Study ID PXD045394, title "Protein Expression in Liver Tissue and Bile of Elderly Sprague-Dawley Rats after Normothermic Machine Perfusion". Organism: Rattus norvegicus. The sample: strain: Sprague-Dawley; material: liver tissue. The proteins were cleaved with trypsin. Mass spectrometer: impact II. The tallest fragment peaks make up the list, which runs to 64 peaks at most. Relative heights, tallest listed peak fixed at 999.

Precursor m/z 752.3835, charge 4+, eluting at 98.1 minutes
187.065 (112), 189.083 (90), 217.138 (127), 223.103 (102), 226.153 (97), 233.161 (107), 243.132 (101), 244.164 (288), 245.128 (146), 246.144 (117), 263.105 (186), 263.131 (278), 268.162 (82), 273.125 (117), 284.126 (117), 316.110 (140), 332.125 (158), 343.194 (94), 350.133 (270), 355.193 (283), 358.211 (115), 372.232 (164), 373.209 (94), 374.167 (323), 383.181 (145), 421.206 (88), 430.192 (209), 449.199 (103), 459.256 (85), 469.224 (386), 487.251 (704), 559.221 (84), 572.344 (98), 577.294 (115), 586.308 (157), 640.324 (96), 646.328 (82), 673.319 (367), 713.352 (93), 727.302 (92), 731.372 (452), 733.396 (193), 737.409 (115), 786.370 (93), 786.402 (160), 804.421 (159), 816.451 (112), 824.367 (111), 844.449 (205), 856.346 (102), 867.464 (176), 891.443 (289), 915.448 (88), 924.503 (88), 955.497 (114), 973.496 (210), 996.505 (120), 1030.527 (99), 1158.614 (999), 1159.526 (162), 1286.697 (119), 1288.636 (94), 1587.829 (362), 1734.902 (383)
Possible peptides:
1. TSGQLPFLEGEIFDSVKPGLSAFVDQPK: highly likely, 90%
Mods: none
Molecular formula: C138H212N32O43
Calculated mass: 3005.5386 Da
Matched intensity: 60%
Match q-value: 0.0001
Observed mass: 3005.505 Da
Labelled peaks:
226.15: y2-H2O
243.13: internal LE
244.16: y2
245.13: internal PF
332.13: internal FDS-H2O
350.13: internal FDS
355.19: y3-NH3
358.21: internal LPF
374.17: b4
449.20: internal FDSV
459.26: a5
487.25: b5
673.32: internal PFLEGE
713.35: b7-H2O
731.37: b7
733.40: y6
786.40: y7-H2O
804.42: y7
844.45: b8
891.44: y8
924.50: y17²⁺
955.50: b9-H2O
973.50: b9
1030.53: b10
1158.61: y11
1286.70: y12
1587.83: y15
1734.90: y16